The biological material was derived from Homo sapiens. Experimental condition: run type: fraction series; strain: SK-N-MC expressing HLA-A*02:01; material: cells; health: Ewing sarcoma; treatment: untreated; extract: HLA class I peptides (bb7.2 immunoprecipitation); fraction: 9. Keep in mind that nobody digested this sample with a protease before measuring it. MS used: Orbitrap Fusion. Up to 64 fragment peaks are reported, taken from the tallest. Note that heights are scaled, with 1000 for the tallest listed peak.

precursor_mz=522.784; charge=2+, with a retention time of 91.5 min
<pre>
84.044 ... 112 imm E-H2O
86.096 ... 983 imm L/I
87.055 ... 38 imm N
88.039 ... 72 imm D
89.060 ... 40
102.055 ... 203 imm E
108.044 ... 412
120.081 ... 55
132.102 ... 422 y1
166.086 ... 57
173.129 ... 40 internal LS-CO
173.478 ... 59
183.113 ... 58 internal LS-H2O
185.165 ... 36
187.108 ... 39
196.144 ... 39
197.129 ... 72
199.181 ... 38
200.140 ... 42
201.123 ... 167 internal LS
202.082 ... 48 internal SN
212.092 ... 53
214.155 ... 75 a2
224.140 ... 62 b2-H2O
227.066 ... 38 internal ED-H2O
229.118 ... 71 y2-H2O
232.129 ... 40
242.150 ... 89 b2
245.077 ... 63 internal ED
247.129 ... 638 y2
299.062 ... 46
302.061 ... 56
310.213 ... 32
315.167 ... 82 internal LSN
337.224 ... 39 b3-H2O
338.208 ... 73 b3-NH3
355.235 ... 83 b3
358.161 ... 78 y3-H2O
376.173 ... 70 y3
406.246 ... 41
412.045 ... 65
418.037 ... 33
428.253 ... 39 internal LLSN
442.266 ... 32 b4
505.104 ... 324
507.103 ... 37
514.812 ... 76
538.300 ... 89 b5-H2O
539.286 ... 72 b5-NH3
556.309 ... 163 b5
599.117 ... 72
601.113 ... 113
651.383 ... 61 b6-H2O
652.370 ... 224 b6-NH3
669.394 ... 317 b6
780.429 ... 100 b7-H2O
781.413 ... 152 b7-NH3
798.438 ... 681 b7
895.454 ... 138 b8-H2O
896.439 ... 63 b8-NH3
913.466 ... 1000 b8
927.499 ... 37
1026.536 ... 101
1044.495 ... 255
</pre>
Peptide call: QLLSNLEDL (prob. 0.50); else QLLSNLEDI (prob. 0.50)